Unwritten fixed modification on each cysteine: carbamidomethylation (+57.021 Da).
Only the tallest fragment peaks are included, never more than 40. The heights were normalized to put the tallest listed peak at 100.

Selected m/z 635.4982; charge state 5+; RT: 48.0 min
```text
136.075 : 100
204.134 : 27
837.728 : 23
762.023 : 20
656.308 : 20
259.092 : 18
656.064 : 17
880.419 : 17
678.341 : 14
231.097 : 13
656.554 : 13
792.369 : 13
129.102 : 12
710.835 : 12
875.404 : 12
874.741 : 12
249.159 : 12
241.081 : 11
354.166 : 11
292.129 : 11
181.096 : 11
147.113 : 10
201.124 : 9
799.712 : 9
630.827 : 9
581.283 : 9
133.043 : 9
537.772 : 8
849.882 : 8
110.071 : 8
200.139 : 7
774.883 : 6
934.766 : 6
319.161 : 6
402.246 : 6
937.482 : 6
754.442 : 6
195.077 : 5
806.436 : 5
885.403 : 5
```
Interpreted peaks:
| m/z | ion |
|---|---|
| 147.113 | y1 +K |
| 204.134 | y2 +G |
| 319.161 | y3 +D |
| 581.283 | y5 +YV |
| 678.341 | y6 +P |
| 806.436 | y7 +K |
| 937.482 | y8 +M |
| 537.772 | y9^2 +H |
| 630.827 | y11^2 +VS |
| 710.835 | y12^2 +C |
| 792.369 | y13^2 +Y |
| 849.882 | y14^2 +D |
| 885.403 | y15^2 +A |
| 762.023 | y19^3 |
| 799.712 | y20^3 +L |
| 837.728 | y21^3 +N |
| 880.419 | y22^3 +Q |
| 934.766 | y23^3 +Y |
| 259.092 | b2 +EE |
| 129.102 | y1-H2O |
| 241.081 | b2-H2O |
| 354.166 | b3-H2O |
| 231.097 | a2 |
| 292.129 | int(YQ) |
| 110.071 | imm. H |
| 133.043 | imm. C(cam) |
| 136.075 | imm. Y |
ID: EELYQNLTREQADYCVSHMKPYVDGK
Chance of being right: 99%
Close rivals: none
Modified residues: only the fixed ones
Chemical formula: C137H209N37O46S2
Calculated monoisotopic mass: 3172.4594 Da
Error: -1.5 ppm
Matched intensity: 75%
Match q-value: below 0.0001

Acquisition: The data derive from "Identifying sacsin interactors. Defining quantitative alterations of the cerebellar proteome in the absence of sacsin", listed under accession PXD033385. Species in the dataset: Homo sapiens and Mus musculus. Experimental condition: strain: C57BL/6; material: cerebellum; genotype: Sacs knockout; extract: whole tissue lysate (8 M urea); method: Orbitrap Exploris 480. Proteins were subjected to digestion with trypsin. Which fragmentation method? HCD.